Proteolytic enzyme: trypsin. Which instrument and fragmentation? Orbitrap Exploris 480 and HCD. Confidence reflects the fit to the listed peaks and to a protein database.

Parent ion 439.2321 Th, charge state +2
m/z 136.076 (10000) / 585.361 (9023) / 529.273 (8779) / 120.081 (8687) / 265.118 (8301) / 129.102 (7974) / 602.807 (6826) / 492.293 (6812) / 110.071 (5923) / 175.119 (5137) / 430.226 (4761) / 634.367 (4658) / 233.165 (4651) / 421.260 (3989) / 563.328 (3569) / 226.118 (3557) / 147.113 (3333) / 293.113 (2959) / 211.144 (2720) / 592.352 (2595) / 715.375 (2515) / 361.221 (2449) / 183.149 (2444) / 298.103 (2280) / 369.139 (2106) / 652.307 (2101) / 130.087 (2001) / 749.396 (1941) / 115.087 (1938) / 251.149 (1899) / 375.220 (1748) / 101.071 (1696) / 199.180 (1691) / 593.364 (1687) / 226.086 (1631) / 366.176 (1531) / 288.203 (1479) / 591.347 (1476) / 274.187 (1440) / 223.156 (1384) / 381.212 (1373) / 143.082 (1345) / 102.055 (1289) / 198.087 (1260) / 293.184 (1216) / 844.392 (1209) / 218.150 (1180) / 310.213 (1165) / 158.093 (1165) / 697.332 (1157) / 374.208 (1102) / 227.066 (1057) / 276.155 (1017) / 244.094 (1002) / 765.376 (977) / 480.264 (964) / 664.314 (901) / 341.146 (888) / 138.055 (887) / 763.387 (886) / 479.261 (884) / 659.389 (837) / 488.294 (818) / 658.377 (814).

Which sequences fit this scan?
QDAAAFVR
Reliability: secure

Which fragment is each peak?
| m/z | ion |
|---|---|
| 101.07 | a(1) |
| 120.08 | imm F |
| 158.09 | y(1)-NH3 |
| 175.12 | y(1) |
| 226.09 | b(2)-H2O |
| 227.07 | b(2)-NH3 |
| 244.09 | b(2) |
| 274.19 | y(2) |
| 298.10 | b(3)-NH3 |
| 369.14 | b(4)-NH3 |
| 421.26 | y(3) |
| 430.23 | precursor-H2O²⁺ |
| 492.29 | y(4) |
| 563.33 | y(5) |
| 634.37 | y(6) |
| 749.40 | y(7) |
Probably co-isolated: HLDLNKPIYAK, 3+, precursor 437.92. Ions: y(1) 147.11, y(2) 218.15, b(2) 251.15, b(3) 366.18, y(3) 381.21, b(4) 479.26, y(5) 591.35